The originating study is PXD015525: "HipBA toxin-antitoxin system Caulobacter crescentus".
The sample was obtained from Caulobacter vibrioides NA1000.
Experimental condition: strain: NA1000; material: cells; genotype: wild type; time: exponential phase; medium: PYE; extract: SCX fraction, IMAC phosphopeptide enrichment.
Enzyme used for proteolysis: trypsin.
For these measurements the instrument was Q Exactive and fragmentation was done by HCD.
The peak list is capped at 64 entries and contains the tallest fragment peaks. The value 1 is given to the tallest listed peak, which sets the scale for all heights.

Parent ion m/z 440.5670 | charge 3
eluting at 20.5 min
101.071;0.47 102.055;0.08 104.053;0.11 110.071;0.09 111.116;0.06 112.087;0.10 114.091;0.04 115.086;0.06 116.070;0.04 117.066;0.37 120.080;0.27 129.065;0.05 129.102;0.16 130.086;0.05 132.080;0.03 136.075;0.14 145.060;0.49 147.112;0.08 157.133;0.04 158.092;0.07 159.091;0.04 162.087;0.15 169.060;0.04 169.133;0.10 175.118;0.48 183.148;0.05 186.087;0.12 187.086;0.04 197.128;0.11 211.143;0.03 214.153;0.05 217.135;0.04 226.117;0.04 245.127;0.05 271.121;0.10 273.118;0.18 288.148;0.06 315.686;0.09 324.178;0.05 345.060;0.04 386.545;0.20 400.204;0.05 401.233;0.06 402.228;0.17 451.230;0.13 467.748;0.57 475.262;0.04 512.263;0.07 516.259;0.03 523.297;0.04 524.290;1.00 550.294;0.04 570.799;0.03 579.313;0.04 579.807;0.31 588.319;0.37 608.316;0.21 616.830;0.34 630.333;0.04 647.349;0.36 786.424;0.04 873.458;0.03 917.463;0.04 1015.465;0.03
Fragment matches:
m/z 175.118: y1
m/z 451.230: y3
m/z 226.117: y3^2
m/z 550.294: y4
m/z 647.349: y5
m/z 324.178: y5^2
m/z 402.228: y6^2
m/z 467.748: y7^2
m/z 524.290: y8^2
m/z 588.319: y9^2
m/z 616.830: y10^2
m/z 145.060: b2
m/z 273.118: b3
m/z 158.092: y1-17
m/z 786.424: y6-17
m/z 917.463: y7-17
m/z 579.313: y9-18^2
m/z 579.807: y9-17^2
m/z 608.316: y10-17^2
m/z 117.066: a2
m/z 245.127: a3
m/z 169.133: int PV-28
m/z 186.087: int GQ
m/z 197.128: int PV
m/z 288.148: int MR
m/z 401.233: int LMR
m/z 101.071: Imm-Q
m/z 102.055: Imm-E
m/z 104.053: Imm-M
m/z 112.087: Imm-R-17
m/z 120.080: Imm-F
Candidate sequences:
1) SGQLMRPVFER [confident]
Error: -1.8 ppm
Matched intensity: 77%
Bond coverage: 9 of 10
Observed mass: 1318.679 Da
Residues whose order the peaks leave open: F9-E10